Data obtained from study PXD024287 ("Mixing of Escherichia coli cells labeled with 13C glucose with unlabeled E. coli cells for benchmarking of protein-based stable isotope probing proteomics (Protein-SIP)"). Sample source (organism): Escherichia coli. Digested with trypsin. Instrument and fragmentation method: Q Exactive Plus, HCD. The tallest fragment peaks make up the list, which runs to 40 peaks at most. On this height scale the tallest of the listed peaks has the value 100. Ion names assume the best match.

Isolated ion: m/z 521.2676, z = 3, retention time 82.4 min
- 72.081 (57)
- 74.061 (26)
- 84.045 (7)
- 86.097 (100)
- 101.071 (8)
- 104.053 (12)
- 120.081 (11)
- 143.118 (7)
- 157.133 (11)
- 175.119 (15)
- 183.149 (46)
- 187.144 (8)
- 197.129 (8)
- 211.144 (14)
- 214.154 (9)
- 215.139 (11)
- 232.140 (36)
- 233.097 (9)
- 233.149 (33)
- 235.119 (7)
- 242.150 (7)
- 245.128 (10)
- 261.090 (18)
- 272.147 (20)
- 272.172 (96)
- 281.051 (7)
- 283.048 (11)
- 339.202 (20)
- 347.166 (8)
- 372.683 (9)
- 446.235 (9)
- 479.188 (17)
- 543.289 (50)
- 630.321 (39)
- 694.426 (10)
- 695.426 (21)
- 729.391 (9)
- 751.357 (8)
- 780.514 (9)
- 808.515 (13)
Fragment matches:
72.08 → imm(V)
74.06 → imm(T)
84.05 → imm(E-H2O)
86.10 → imm(L/I)
104.05 → imm(M)
175.12 → y1
187.14 → internal-LT-CO
197.13 → internal-PV
215.14 → internal-LT
232.14 → y2
233.10 → a2
261.09 → b2
272.15 → y5++
347.17 → y3
446.24 → y4
543.29 → y5
630.32 → y6
729.39 → y7
Best hit: MELSSLTAVSPVDGR
Est. probability: 0.99
Next best: none found
Elemental formula: C65H112N18O24S | Calculated monoisotopic mass: 1560.7818 Da | Precursor mass error: -0.5 ppm | Share of listed intensity explained: 54% | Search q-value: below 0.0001 | Source protein: Adenylosuccinate lyase (purB, P0AB89) | Species: Escherichia coli | Observed mass: 1560.781 Da | Stretches of unproven order: M1-E2, L3-A8